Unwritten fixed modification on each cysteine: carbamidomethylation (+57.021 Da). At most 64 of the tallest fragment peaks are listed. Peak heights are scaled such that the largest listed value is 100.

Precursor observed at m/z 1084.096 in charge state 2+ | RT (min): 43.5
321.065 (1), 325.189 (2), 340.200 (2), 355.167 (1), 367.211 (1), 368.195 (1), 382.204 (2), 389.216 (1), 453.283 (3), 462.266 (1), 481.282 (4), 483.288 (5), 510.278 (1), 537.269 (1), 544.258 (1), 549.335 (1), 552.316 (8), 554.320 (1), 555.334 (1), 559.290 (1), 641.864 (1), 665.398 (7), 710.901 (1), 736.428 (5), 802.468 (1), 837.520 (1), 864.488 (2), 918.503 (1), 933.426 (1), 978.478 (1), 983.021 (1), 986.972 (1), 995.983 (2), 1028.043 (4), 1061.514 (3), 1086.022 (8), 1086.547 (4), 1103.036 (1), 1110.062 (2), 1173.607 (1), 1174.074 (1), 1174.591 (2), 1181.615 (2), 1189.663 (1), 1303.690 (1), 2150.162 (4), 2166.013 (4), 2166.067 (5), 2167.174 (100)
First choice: LPNGVALAQDSLVSTFAPAPAK
Certainty: 90%
PTMs: none
Molecular formula: C98H159N25O30
Bond coverage: 9 of 21
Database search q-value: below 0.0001
Protein match: Tryptophan halogenase (CCNA_02897, A0A0H3CDD3)
Position in protein: 197-218
Observed mass: 2166.177 Da
Assigned peaks: [(325.189, "b3"), (382.204, "b4"), (453.283, "a5"), (481.282, "b5"), (483.288, "y5"), (552.316, "b6"), (554.320, "y6"), (665.398, "b7"), (736.428, "b8"), (864.488, "b9"), (1303.690, "y13"), (2167.174, "p")]

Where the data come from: Species: Caulobacter vibrioides NA1000. Recorded for this sample: strain: NA1000; material: whole cells. Proteins were cut into peptides with trypsin. The instrument in this experiment was timsTOF Pro.